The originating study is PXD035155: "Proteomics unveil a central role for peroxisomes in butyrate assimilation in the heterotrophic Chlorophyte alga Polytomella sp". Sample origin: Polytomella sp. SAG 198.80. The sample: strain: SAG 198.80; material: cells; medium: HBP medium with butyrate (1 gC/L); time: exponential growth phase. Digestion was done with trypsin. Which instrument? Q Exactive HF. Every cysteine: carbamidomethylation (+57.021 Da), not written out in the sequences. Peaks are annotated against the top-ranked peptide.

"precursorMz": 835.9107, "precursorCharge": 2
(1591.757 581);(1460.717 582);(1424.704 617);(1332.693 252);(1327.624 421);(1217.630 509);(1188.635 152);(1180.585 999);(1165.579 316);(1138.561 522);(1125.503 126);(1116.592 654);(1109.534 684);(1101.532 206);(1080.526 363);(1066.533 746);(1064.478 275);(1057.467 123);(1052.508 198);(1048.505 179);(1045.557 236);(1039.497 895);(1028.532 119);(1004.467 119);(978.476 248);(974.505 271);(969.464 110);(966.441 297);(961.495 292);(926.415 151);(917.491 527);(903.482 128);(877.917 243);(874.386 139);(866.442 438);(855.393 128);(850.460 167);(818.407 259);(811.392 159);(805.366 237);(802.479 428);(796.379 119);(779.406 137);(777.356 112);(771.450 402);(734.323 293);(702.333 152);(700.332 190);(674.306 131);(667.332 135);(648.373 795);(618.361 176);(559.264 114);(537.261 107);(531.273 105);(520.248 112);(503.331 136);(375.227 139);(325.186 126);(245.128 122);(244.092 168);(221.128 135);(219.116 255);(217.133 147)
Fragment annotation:
- 221.128: a2+
- 375.227: y3+
- 674.306: b6-H2O+
- 850.460: y7+
- 961.495: y8-H2O+
- 1066.533: y9+
Peptide call: TFNELSEFQTVLDK
Certainty: tentative
Precursor neutral mass: 1669.807 Da